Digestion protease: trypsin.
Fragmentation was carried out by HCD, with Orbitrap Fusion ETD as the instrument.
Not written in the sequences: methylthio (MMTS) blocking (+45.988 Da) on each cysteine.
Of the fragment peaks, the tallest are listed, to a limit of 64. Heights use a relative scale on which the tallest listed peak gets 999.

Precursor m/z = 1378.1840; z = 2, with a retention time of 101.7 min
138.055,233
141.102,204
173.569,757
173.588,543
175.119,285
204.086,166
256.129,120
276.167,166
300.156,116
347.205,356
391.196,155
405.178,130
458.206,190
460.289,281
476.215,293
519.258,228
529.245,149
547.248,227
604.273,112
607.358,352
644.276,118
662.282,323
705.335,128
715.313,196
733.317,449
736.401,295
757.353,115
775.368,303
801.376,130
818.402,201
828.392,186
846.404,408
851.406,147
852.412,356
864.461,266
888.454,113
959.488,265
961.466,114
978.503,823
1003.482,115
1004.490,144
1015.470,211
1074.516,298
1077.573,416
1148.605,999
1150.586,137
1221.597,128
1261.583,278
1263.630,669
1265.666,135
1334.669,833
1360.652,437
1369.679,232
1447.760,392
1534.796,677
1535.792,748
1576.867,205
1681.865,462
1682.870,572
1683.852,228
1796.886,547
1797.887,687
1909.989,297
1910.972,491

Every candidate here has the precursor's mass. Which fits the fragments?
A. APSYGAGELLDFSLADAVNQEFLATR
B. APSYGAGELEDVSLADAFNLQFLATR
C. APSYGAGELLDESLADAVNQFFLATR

A, APSYGAGELLDFSLADAVNQEFLATR. Ion matches (b and y): 26 for A, 12 for B and 16 for C.

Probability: 99%
What each peak is: 1148.605 [y10]; 1334.669 [y12]; 978.503 [y8]; 1535.792 [y14 isotope]; 1797.887 [y16 isotope]; 1534.796 [y14]; 1263.630 [y11]; 1682.870 [y15 isotope]; 1796.886 [y16]; 1681.865 [y15]; 733.317 [b8]; 1077.573 [y9]; 846.404 [b9]; 1447.760 [y13]; 347.205 [y3]; 607.358 [y5]; 1074.516 [b11]; 1909.989 [y17]; 736.401 [y6]; 476.215 [b5]; 175.119 [y1]; 460.289 [y4]; 864.461 [y7]; 959.488 [b10]; 1369.679 [precursor-NH3 2+]; 519.258 [a6]; 547.248 [b6]; 141.102 [a2]; 818.402 [a9]; 715.313 [b8-H2O]; 458.206 [b5-H2O]; 828.392 [b9-H2O]; 276.167 [y2]; 529.245 [b6-H2O]; 405.178 [int(QEF)]; 1221.597 [b12]; 256.129 [b3]; 300.156 [int(GEL)]; 961.466 [y8-NH3]; 604.273 [b7]